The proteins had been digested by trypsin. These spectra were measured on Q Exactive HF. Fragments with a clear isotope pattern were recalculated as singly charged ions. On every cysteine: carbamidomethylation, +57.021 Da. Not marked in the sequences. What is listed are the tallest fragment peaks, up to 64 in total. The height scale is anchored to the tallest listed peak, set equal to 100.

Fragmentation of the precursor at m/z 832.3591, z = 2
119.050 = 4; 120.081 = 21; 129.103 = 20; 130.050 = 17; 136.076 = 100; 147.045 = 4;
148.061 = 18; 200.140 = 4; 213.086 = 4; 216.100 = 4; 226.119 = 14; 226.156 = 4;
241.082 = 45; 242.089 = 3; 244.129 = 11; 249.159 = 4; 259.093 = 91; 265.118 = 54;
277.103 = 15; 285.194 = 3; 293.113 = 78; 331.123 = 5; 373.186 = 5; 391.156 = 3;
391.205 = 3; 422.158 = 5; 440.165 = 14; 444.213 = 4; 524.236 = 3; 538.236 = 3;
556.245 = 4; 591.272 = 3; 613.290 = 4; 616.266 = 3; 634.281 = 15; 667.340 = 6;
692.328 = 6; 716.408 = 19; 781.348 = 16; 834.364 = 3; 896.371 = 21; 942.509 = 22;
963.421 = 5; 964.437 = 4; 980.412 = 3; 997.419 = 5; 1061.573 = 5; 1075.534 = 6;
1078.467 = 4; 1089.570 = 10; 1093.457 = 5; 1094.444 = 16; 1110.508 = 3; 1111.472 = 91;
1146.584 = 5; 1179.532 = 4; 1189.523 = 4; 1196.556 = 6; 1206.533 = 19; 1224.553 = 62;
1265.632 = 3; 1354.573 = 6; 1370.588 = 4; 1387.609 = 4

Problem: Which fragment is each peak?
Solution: 148.061 [y1], 277.103 [y2], 440.165 [y3], 244.129 [b2], 391.205 [b3], 634.281 [b6], 781.348 [b7], 896.371 [b8], 997.419 [b9], 1111.472 [b10], 556.245 [b10(2+)], 1224.553 [b11], 1387.609 [b12], 130.050 [y1-18], 259.093 [y2-18], 422.158 [y3-18], 226.119 [b2-18], 373.186 [b3-18], 616.266 [b6-18], 980.412 [b9-17], 1093.457 [b10-18], 1094.444 [b10-17], 1206.533 [b11-18], 1370.588 [b12-17], 1196.556 [a11], 216.100 [int TN], 265.118 [int YE-28], 293.113 [int YE], 331.123 [int DTN], 120.081 [F immonium], 136.076 [Y immonium]

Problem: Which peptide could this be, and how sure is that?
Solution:
- DKFGGEFDTNIYEE (firm, 99%)

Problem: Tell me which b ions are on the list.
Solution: b2, b3, b6, b7, b8, b9, b10, b11 and b12.

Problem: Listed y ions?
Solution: y1, y2 and y3.

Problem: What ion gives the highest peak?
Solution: The ion Y immonium gives the peak at m/z 136.076; it corresponds to the immonium ion of tyrosine.

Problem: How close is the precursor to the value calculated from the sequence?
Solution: We calculate m/z 832.3597, so the error is -0.8 ppm.